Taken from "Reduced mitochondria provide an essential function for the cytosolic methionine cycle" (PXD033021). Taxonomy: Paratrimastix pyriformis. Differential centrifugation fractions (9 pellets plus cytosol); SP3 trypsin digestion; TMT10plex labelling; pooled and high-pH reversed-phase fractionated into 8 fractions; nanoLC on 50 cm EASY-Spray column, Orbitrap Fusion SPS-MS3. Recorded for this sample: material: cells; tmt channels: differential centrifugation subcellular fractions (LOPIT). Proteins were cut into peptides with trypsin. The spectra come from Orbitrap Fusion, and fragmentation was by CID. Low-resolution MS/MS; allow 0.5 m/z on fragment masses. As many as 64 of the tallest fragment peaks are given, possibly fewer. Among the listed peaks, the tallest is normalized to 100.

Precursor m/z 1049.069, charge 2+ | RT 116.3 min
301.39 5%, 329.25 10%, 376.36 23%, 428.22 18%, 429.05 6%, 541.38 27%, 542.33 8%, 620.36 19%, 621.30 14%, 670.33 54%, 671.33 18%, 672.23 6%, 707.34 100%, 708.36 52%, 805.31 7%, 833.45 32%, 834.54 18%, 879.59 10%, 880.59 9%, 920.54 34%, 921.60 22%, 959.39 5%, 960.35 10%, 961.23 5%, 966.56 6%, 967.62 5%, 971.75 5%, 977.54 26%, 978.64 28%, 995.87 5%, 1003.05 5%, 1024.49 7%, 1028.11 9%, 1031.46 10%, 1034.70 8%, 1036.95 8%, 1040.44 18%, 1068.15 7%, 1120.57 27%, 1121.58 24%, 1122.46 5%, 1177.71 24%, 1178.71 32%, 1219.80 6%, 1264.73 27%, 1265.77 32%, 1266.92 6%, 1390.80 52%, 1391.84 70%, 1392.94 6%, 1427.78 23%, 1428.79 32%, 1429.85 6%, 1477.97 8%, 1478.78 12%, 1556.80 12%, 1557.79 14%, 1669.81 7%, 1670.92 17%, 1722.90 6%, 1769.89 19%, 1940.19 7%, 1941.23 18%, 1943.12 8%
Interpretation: (+229.16)-VVLEYSGPGSGDSPFK(+229.16)
Match confidence: 99%
Formula: C90[13C]8H151N19[15N]2O29
Calculated monoisotopic mass: 2096.1196 Da
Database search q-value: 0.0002
Organism: Paratrimastix pyriformis
Measured neutral mass: 2096.123 Da
Residues the ladder does not order: P8-G9, G11-D12, P14-F15
Assignments: 707.34 (y4+); 670.33 (b4+); 708.36 (y4+ isotope); 1390.80 (b12+); 920.54 (b6+); 833.45 (b5+); 1264.73 (y11+); 1120.57 (y9+); 541.38 (b3+); 977.54 (b7+); 1177.71 (y10+); 1121.58 (y9+ isotope); 1427.78 (y12+); 376.36 (y1+); 921.60 (b6+ isotope); 620.36 (y3+); 428.22 (b2+); 671.33 (b4+ isotope); 834.54 (b5+ isotope); 1556.80 (y13+ or b14-H2O+); 879.59 (y6+); 329.25 (b1+); 542.33 (b3+ isotope); 1477.97 (b13+); 1669.81 (y14+); 429.05 (b2+ isotope); 966.56 (y7+); 959.39 (b7-H2O+); 301.39 (a1+)